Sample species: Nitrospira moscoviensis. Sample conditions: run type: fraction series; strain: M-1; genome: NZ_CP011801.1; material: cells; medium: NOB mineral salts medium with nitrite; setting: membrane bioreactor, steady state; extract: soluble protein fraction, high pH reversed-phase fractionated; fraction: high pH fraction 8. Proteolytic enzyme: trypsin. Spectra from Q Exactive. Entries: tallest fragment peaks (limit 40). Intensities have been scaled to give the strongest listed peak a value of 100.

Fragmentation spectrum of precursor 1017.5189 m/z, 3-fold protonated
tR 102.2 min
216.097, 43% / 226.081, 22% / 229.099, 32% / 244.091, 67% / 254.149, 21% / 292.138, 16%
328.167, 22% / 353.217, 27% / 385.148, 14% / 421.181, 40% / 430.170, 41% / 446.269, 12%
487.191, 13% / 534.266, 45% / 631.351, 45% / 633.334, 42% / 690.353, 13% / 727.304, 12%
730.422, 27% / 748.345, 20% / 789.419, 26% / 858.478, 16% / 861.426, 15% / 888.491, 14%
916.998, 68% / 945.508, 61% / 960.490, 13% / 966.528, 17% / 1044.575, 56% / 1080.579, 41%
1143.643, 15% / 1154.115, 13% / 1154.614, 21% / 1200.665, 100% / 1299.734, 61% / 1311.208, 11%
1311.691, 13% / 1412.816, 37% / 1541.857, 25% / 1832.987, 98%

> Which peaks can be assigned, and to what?
216.097 a2, 226.081 b2-H2O, 229.099 int PM, 244.091 b2, 254.149 int VPG, 292.138 int PGH, 328.167 int PMV, 421.181 int PGHE, 430.170 b3, 446.269 y4, 487.191 b4, 534.266 int PGHEI, 631.351 y6, 633.334 int PGHEIV, 727.304 b7-NH3, 730.422 y7, 858.478 y8, 916.998 y18 2+, 945.508 y9, 966.528 y19 2+, 1044.575 y10, 1080.579 y21 2+, 1143.643 y11, 1154.115 y22 2+, 1154.614 y22 2+ isotope, 1200.665 y12, 1299.734 y13, 1412.816 y14, 1541.857 y15, 1832.987 y18

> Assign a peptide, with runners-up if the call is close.
NEWGGSLFPMVPGHEIVGVVSQVGQAVTR, probability 0.99

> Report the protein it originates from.
Alcohol dehydrogenase, NADP-dependent (adhC, A0A0K2GIJ3), residues 50 to 78.

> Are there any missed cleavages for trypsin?
Missed sites: 0.